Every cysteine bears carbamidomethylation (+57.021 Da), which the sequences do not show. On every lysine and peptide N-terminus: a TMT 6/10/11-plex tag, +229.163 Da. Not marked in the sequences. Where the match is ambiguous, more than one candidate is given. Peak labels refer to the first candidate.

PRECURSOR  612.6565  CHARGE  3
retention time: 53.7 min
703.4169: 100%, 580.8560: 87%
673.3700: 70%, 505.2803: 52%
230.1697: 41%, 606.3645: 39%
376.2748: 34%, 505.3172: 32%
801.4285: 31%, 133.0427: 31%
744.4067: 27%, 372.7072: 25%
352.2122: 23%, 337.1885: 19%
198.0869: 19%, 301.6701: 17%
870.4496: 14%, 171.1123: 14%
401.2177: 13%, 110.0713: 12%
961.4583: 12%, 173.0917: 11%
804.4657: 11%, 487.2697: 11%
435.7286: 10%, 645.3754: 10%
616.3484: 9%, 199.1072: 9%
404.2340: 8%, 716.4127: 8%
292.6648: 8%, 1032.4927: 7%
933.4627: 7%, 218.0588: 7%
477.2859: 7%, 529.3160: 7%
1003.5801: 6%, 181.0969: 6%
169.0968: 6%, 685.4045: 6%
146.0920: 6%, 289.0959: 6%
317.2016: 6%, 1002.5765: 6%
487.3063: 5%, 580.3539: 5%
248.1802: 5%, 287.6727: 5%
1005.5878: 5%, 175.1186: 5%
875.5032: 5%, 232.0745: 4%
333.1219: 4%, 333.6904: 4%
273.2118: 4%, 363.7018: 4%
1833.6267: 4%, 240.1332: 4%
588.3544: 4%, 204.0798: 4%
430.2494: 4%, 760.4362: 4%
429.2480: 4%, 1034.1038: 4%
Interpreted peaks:
133.0427 → imm C(cam)
169.0968 → internal-PA
171.1123 → internal-TP-CO
173.0917 → internal-AT
181.0969 → internal-TP-H2O
199.1072 → internal-TP
204.0798 → internal-CA-CO
218.0588 → internal-GC
230.1697 → whole tag
232.0745 → internal-CA
240.1332 → internal-PAA
289.0959 → internal-AGC
317.2016 → b1
333.1219 → internal-CAT
352.2122 → y4 2+
376.2748 → y1
404.2340 → b2
429.2480 → y6-H2O 2+
477.2859 → a3
487.2697 → b3-H2O
487.3063 → y2-H2O
505.2803 → b3
505.3172 → y2
588.3544 → y3-H2O
606.3645 → y3
645.3754 → a5
673.3700 → b5
685.4045 → y4-H2O
703.4169 → y4
716.4127 → a6
744.4067 → b6
801.4285 → b7
804.4657 → y5
875.5032 → y6
933.4627 → a8
961.4583 → b8
1032.4927 → b9
Plausible peptides:
  SSTPAAGCATPTEK, probability 99%
Modifications: only the fixed ones; Chemical formula: C71[13C]8H132N18[15N]2O27S; Precursor mass error: -1.3 ppm; Matched intensity: 68%; Backbone bonds with an ion: 12 of 13; Protein: Glucocorticoid receptor (Nr3c1, P06537); Location: 159-172; Protein's organism: Mus musculus; Measured neutral mass: 1834.948 Da

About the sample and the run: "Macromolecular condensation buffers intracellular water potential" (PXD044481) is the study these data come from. The material is from Mus musculus. The sample: material: primary lung fibroblasts; tmt channels: control, hypoosmotic, hyperosmotic, low temperature, high temperature (duplicates) mixed in one run. Proteolysis was carried out with trypsin. The instrument was Q Exactive, and the fragmentation method was HCD.